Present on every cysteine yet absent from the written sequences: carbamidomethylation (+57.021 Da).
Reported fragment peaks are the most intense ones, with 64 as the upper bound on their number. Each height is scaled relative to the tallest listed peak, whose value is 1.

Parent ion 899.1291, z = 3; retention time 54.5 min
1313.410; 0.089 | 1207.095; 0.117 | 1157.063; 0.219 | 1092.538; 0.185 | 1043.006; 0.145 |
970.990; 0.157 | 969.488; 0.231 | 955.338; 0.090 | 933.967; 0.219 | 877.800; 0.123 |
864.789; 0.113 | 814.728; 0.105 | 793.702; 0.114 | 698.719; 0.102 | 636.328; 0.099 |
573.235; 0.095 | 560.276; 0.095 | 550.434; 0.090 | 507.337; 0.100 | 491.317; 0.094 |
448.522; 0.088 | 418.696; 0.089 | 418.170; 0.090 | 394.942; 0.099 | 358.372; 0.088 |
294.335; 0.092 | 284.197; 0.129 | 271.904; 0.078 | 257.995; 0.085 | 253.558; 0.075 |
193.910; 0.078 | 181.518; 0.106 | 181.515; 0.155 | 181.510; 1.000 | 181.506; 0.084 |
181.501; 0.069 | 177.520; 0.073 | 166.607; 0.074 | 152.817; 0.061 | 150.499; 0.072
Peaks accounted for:
b3	284.197
prec-CH4SO^3	877.800
y15^2	933.967
y16^2	969.488
y17^2	1043.006
y18^2	1092.538
y19^2	1157.063
Rank 1: LGLVEVM[+15.9949]APFNYLYCHQAATLLR 90%
Modifications: oxidation on M7; Molecular formula: C123H191N31O33S2; Theoretical neutral mass: 2694.3662 Da; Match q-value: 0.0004; From protein: DUF4476 domain-containing protein (CHLRE_10g424600v5, A0A2K3D9F4)

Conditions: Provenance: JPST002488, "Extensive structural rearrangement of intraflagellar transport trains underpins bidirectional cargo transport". Sample: Chlamydomonas reinhardtii. Conditions of this sample: strain: CC-4422 (dhc1b-3, mt+); genotype: dhc1b-3 temperature-sensitive dynein-2 heavy chain mutant; material: cilia; treatment: 34 °C for 10 hours, in situ DSSO cross-linking; medium: Tris-acetate-phosphate (TAP); extract: DSSO cross-linked peptides, size exclusion chromatography fraction; fraction: SEC A4. Protease for the digest: trypsin. Instrument used: Orbitrap Eclipse.